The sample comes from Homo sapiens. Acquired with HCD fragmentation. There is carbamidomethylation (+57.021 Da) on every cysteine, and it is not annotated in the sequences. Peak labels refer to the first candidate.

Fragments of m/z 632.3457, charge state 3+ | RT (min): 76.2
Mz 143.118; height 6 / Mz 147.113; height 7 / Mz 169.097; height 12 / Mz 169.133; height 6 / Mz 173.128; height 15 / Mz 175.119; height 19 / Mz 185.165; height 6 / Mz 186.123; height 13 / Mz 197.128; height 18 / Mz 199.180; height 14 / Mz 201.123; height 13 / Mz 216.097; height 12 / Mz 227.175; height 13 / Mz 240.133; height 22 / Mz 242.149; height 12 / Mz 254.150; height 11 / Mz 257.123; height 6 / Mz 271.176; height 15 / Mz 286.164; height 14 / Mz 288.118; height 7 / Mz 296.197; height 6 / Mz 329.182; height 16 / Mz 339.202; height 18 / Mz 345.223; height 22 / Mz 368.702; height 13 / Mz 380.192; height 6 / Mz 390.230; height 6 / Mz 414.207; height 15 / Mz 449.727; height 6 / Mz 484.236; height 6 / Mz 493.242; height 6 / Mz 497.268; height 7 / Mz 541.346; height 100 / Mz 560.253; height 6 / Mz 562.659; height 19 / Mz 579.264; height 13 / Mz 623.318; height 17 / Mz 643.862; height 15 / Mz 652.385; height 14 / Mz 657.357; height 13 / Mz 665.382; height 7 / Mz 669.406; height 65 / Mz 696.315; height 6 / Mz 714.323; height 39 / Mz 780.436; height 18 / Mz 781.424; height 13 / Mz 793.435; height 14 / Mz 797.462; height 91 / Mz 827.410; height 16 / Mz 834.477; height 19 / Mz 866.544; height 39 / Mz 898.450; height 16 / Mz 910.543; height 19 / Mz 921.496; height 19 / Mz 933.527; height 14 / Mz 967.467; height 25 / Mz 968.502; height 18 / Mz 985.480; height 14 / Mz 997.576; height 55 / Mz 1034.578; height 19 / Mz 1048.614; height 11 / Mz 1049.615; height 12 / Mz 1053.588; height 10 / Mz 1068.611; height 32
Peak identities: 175.12 y1, 345.22 y3, 541.35 y5, 271.18 y5²⁺, 669.41 y6, 797.46 y7, 910.54 y8, 997.58 y9, 1068.61 y10, 169.10 b2, 240.13 b3, 339.20 b4, 497.27 b6, 714.32 b8, 827.41 b9, 898.45 b10, 985.48 b11, 652.39 y6-NH3, 780.44 y7-NH3, 696.32 b8-H2O, 967.47 b11-H2O, 169.13 internal-PV-CO, 173.13 internal-SL-CO, 197.13 internal-PV, 201.12 internal-SL, 216.10 internal-SAG, 242.15 internal-LQ, 254.15 internal-PVG, 257.12 internal-QQ, 329.18 internal-SLQ
Ranking: {"PAAVSAGCLASLQQPVGIR": "99%"}
Mods: only the fixed ones
Calculated mass: 1894.0095 Da
Precursor mass error: +3.1 ppm
Bonds covered: 13 of 18
From protein: DNA-dependent protein kinase catalytic subunit (PRKDC, P78527)
Organism: Homo sapiens